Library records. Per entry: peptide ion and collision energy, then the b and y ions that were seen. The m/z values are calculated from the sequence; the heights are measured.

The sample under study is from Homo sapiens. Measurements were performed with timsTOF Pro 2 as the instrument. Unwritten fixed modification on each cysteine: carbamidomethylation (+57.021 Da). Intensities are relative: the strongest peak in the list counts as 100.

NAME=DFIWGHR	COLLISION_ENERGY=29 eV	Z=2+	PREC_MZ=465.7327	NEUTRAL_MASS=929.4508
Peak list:
• 263.103 / 30 b(2)
• 312.178 / 26 y(2)
• 369.199 / 29 y(3)
• 376.187 / 43 b(3)
• 555.279 / 100 y(4)
• 619.287 / 32 b(5)
• 668.363 / 45 y(5)

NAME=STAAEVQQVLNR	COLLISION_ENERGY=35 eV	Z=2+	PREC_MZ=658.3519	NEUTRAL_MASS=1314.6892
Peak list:
• 260.124 / 13 b(3)
• 331.161 / 69 b(4)
• 460.204 / 56 b(5)
• 501.314 / 34 y(4)
• 629.373 / 100 y(5)
• 757.432 / 46 y(6)
• 815.389 / 32 b(8)
• 856.500 / 55 y(7)
• 914.458 / 11 b(9)
• 985.543 / 37 y(8)
• 1056.580 / 53 y(9)
• 1127.617 / 52 y(10)

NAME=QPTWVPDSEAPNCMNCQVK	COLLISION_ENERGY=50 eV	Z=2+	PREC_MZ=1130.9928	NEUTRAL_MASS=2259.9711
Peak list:
• 327.166 / 80 b(3)
• 513.246 / 85 b(4)
• 534.270 / 68 y(4)
• 612.314 / 77 b(5)
• 648.313 / 39 y(5)
• 1111.505 / 100 b(10)
• 1150.480 / 45 y(9)
• 1322.601 / 54 b(12)
• 1350.560 / 80 y(11)
• 1437.592 / 44 y(12)
• 1649.672 / 57 y(14)

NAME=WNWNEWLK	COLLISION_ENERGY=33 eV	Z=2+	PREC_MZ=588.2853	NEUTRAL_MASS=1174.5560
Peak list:
• 446.276 / 56 y(3)
• 575.319 / 100 y(4)
• 689.362 / 51 y(5)
• 730.294 / 52 b(5)
• 875.441 / 37 y(6)
• 989.484 / 22 y(7)

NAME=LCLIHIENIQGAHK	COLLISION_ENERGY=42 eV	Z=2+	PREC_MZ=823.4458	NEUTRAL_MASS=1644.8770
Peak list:
• 387.206 / 73 b(3)
• 412.230 / 90 y(4)
• 500.290 / 100 b(4)
• 637.349 / 74 b(5)
• 750.433 / 42 b(6)
• 767.416 / 44 y(7)
• 896.458 / 42 y(8)
• 1009.543 / 27 y(9)
• 1106.603 / 51 b(9)

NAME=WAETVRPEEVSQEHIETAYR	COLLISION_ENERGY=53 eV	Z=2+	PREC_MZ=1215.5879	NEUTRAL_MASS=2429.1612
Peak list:
• 409.219 / 99 y(3)
• 488.214 / 100 b(4)
• 743.383 / 100 b(6)
• 969.479 / 50 b(8)
• 1233.586 / 71 y(10)

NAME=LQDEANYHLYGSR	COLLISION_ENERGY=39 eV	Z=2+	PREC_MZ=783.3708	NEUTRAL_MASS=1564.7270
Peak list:
• 319.172 / 26 y(3)
• 357.177 / 29 b(3)
• 482.236 / 33 y(4)
• 486.219 / 41 b(4)
• 595.320 / 33 y(5)
• 732.379 / 100 y(6)
• 834.363 / 12 b(7)
• 895.442 / 32 y(7)
• 971.422 / 22 b(8)
• 1009.485 / 20 y(8)
• 1080.522 / 15 y(9)
• 1084.506 / 6 b(9)
• 1209.565 / 16 y(10)
• 1324.592 / 12 y(11)

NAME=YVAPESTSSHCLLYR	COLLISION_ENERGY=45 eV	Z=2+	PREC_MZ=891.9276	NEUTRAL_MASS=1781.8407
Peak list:
• 564.350 / 39 y(4)
• 724.381 / 27 y(5)
• 861.440 / 100 y(6)
• 948.472 / 29 y(7)
• 1035.504 / 62 y(8)
• 1136.552 / 13 y(9)
• 1223.584 / 50 y(10)
• 1352.626 / 12 y(11)
• 1449.679 / 38 y(12)

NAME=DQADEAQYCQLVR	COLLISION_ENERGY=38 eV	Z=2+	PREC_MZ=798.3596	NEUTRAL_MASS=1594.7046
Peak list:
• 244.093 / 18 b(2)
• 274.187 / 16 y(2)
• 315.130 / 33 b(3)
• 387.271 / 16 y(3)
• 430.157 / 28 b(4)
• 515.330 / 15 y(4)
• 559.199 / 60 b(5)
• 630.237 / 23 b(6)
• 675.361 / 61 y(5)
• 758.295 / 22 b(7)
• 838.424 / 100 y(6)
• 921.358 / 35 b(8)
• 966.483 / 81 y(7)
• 1037.520 / 29 y(8)
• 1166.562 / 11 y(9)
• 1209.448 / 11 b(10)
• 1281.589 / 15 y(10)
• 1352.626 / 20 y(11)